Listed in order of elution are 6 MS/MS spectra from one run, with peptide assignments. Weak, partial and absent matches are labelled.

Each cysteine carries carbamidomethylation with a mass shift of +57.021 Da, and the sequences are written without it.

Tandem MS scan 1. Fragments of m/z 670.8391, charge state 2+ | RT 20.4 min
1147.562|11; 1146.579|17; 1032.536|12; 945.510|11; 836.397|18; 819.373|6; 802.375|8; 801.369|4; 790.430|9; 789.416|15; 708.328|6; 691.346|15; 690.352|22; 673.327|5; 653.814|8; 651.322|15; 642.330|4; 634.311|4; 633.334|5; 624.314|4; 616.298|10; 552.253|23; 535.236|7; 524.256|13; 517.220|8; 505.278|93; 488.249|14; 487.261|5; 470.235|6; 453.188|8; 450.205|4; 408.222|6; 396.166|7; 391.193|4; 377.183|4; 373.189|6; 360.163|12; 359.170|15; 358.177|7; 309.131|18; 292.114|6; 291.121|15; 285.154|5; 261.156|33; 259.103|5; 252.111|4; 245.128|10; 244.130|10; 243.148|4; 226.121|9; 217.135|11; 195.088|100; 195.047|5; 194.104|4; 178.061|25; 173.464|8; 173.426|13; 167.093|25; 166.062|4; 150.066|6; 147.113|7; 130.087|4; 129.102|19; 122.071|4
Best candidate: GHNSGVVGQPFNK
Posterior probability: 0.99
Backbone bonds with an ion: 12 of 12 | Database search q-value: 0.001 | Species: Fusobacterium nucleatum | Order not shown by the fragments: none
Assignments: y1 +K at 147.113, y2 +N at 261.156, y3 +F at 408.222, y4 +P at 505.278, y5 +Q at 633.334, y6 +G at 690.352, y7 +V at 789.416, y9 +GV at 945.510, y10 +S at 1032.536, y11 +N at 1146.579, y12++ +H at 642.330, b2 +GH at 195.088, b3 +N at 309.131, b4 +S at 396.166, b5 +G at 453.188, b6 +V at 552.253, b7 +V at 651.322, b8 +G at 708.328, b9 +Q at 836.397, y1-H2O at 129.102, y1-NH3 at 130.087, y2-NH3 at 244.130, y3-NH3 at 391.193, y4-NH3 at 488.249, y5-NH3 at 616.298, y6-NH3 at 673.327, b3-H2O at 291.121, b6-NH3 at 535.236, b9-NH3 at 819.373, a2 at 167.093, a6 at 524.256, internal PF-CO at 217.135, internal QP at 226.121, internal PF at 245.128, internal HN at 252.111, internal NSG at 259.103, internal VGQ at 285.154, internal PFN at 359.170, internal QPF at 373.189

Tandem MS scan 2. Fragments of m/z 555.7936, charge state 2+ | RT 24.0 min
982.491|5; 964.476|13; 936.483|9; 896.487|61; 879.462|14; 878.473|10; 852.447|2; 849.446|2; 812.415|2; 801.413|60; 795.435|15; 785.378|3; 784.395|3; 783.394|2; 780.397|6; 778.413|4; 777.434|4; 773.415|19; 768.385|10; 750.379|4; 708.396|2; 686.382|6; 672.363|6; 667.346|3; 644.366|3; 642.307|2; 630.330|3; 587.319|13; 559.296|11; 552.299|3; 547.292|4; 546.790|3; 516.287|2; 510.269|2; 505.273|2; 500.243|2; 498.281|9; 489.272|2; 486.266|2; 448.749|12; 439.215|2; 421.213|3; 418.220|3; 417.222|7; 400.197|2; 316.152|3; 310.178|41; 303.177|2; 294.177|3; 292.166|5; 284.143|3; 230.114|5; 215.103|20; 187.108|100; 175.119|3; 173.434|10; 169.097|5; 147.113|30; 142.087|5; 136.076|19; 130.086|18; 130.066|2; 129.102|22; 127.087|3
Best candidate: DVTSRLEYK
Posterior probability: 0.99
Backbone bonds with an ion: 8 of 8 | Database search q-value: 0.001 | Species: Fusobacterium nucleatum | Order not shown by the fragments: none
Assignments: y1 +K at 147.113, y2 +Y at 310.178, y3 +E at 439.215, y4 +L at 552.299, y5 +R at 708.396, y6 +S at 795.435, y7 +T at 896.487, y7++ at 448.749, y8++ +V at 498.281, b2 +DV at 215.103, b3 +T at 316.152, b6 +SRL at 672.363, b7 +E at 801.413, b8 +Y at 964.476, y1-H2O at 129.102, y1-NH3 at 130.086, y2-H2O at 292.166, y3-H2O at 421.213, y6-H2O at 777.434, y6-NH3 at 778.413, y7-H2O at 878.473, y7-NH3 at 879.462, y8-H2O++ at 489.272, b7-H2O at 783.394, b7-NH3 at 784.395, a2 at 187.108, a7 at 773.415, a8 at 936.483, prec-H2O++ at 546.790, internal SRLE at 486.266, imm Y at 136.076

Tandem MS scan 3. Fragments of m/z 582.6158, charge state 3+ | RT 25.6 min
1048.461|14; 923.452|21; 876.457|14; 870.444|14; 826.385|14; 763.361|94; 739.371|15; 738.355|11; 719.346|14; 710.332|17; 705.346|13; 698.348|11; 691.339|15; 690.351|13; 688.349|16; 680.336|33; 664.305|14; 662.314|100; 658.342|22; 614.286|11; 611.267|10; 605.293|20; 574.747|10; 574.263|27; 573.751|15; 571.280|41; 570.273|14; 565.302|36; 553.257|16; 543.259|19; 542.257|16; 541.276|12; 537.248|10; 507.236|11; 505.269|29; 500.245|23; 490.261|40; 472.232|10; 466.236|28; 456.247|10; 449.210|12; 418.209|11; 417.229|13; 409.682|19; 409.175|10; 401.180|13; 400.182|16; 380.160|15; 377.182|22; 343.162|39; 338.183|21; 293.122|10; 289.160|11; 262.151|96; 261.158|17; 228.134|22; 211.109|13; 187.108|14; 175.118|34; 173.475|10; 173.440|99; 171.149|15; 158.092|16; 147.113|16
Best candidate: VQDLNQN(+0.98)GLTGDIDSR
Posterior probability: 0.85
Backbone bonds with an ion: 12 of 15 | Species: Fusobacterium nucleatum | Order not shown by the fragments: V1-Q2, N5-Q6, N7-G8
Assignments: y1 +R at 175.118, y2 +S at 262.151, y3 +D at 377.182, y4 +I at 490.261, y5 +D at 605.293, y6 +G at 662.314, y7 +T at 763.361, y8 +L at 876.457, b2 +VQ at 228.134, b3 +D at 343.162, b4 +L at 456.247, b6 +NQ at 698.348, y1-NH3 at 158.092, b2-NH3 at 211.109, b5-NH3 at 553.257, b6-H2O at 680.336

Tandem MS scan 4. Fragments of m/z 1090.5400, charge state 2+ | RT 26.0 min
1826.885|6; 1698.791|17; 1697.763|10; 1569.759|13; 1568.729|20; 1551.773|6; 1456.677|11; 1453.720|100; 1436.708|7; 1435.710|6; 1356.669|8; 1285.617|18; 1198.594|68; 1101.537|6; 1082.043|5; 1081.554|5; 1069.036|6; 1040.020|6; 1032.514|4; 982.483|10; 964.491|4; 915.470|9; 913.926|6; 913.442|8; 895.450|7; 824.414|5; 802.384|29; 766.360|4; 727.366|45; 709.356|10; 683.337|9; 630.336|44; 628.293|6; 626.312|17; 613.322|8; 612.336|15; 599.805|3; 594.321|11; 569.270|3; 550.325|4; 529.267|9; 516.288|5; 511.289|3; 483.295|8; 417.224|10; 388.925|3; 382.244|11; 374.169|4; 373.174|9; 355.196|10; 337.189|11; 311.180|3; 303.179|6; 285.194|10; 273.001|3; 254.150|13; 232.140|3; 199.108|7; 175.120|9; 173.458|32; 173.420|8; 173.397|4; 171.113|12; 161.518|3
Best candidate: TPK(+27.99)KEDPASPWLGDNVNAGR
Posterior probability: 0.90
Backbone bonds with an ion: 19 of 19 | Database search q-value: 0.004 | Species: Fusobacterium nucleatum | Order not shown by the fragments: none
Assignments: y1 +R at 175.120, y2 +G at 232.140, y3 +A at 303.179, y4 +N at 417.224, y5 +V at 516.288, y6 +N at 630.336, y8 +GD at 802.384, y9 +L at 915.470, y10 +W at 1101.537, y11 +P at 1198.594, y11++ at 599.805, y12 +S at 1285.617, y13 +A at 1356.669, y14 +P at 1453.720, y15 +D at 1568.729, y16 +E at 1697.763, y17++ +K at 913.442, y19++ +PK(+27.99) at 1040.020, b2 +TP at 199.108, b3 +K(+27.99) at 355.196, b4 +K at 483.295, b5 +E at 612.336, b6 +D at 727.366, b7 +P at 824.414, b8 +A at 895.450, b9 +S at 982.483, b13 at 1435.710, y14-NH3 at 1436.708, b3-H2O at 337.189, b5-H2O at 594.321, b6-H2O at 709.356, b9-H2O at 964.491, a2 at 171.113, prec-H2O++ at 1081.554, prec-NH3++ at 1082.043, internal PK(+27.99) at 254.150, internal K(+27.99)K at 285.194, internal KED at 373.174, internal PK(+27.99)K at 382.244, internal PK(+27.99)KE at 511.289, internal PWLGD at 569.270, internal PK(+27.99)KED at 626.312

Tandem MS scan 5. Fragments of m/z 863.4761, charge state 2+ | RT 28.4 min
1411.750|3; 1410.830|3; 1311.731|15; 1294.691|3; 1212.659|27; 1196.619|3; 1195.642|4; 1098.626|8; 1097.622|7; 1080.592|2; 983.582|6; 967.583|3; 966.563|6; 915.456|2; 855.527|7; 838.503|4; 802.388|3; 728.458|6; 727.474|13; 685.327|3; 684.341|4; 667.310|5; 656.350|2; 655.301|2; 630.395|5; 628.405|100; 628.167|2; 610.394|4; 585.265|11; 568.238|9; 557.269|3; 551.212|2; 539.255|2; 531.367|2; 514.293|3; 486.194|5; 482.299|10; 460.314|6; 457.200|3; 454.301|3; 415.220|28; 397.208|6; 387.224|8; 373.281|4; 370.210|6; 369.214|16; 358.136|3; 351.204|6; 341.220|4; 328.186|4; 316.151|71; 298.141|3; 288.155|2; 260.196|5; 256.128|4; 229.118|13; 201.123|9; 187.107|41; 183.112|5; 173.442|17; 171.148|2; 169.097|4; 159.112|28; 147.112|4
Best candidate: SVEVVNN(+0.98)QQVPASLIK
Posterior probability: 0.65
Competing matches: SVEVVN(+0.98)NQQVPASLIK - 0.35
The fragments leave the site open.
Species: Fusobacterium nucleatum
Assignments, taking the likeliest candidate: y1 +K at 147.112, y2 +I at 260.196, y3 +L at 373.281, y4 +S at 460.314, y6 +PA at 628.405, y7 +V at 727.474, y8 +Q at 855.527, y9 +Q at 983.582, y10 +N(+0.98) at 1098.626, y11 +N at 1212.659, y12 +V at 1311.731, b2 +SV at 187.107, b3 +E at 316.151, b4 +V at 415.220, b5 +V at 514.293, y6-H2O at 610.394, y8-NH3 at 838.503, y9-NH3 at 966.563, y10-H2O at 1080.592, y11-NH3 at 1195.642, y12-NH3 at 1294.691, b2-H2O at 169.097, b3-H2O at 298.141, b4-H2O at 397.208, a2 at 159.112, a3 at 288.155, a4 at 387.224, internal SL-H2O at 183.112, internal SL at 201.123, internal VE at 229.118, internal PAS at 256.128, internal VEV at 328.186, internal NN(+0.98)Q at 358.136, internal PASL at 369.214, internal PASLI at 482.299, internal NN(+0.98)QQ at 486.194

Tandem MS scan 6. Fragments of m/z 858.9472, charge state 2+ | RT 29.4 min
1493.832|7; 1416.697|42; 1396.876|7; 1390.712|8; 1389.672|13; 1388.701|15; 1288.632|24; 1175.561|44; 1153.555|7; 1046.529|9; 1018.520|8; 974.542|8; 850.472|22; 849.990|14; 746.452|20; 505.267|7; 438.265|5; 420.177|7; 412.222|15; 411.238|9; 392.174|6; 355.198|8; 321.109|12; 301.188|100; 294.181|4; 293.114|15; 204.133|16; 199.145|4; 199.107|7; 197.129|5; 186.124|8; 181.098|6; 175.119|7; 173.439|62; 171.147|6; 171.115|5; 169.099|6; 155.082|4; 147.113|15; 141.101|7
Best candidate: (+42.01)-DYVIDREIEIQPGK
Posterior probability: 0.85
Backbone bonds with an ion: 8 of 13 | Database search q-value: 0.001 | Species: Fusobacterium nucleatum | Order not shown by the fragments: D1-Y2, I4-I8
Assignments: y1 +K at 147.113, y2 +G at 204.133, y3 +P at 301.188, b2 +(+42.01)-DY at 321.109, b3 +V at 420.177, b8 at 1046.529, b9 +E at 1175.561, b10 +I at 1288.632, b11 +Q at 1416.697, y2-H2O at 186.124, y4-H2O at 411.238, y4-NH3 at 412.222, a2 at 293.114, a8 at 1018.520, a11 at 1388.701, internal PG at 155.082

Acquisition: Derived from Fusobacterium nucleatum subsp. nucleatum ATCC 23726. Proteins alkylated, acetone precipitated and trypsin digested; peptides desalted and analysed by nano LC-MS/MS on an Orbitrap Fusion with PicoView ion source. Sample details: strain: ATCC 23726. Protease: trypsin. Which instrument and fragmentation? Orbitrap Fusion and HCD.